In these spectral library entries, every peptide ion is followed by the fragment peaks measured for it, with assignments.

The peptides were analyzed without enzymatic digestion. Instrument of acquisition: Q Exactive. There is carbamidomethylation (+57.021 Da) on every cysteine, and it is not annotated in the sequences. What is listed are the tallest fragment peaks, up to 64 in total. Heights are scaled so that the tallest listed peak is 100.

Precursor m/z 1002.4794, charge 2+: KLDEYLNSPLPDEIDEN
147.556 5
159.719 5
168.066 6
169.134 10
183.149 7
186.077 6
197.129 26
204.087 10
213.087 36 int(PD)
217.082 7
229.118 6 int(LD)
244.093 25 y2-18
247.130 8
262.104 7 y2
342.130 73 int(PDE)
357.213 9 b3
358.161 10 int(LDE)
359.120 8 y3-18
377.131 11 y3
443.250 25
455.215 32 int(LPDE)
524.236 9
552.230 11
570.241 68 int(PDEID)
621.325 12 a5
649.322 13 b5
699.282 29 int(PDEIDE)
714.722 9
727.431 9
762.402 34 b6
813.326 9 y7-18
831.341 64 y7
836.412 43
876.446 15 b7
963.479 28 b8
1041.479 25 y9
1146.636 12
1156.600 27 b10-17
1173.615 100 b10
1385.668 11
1514.744 26 b13
1562.840 33
Confidence: 99%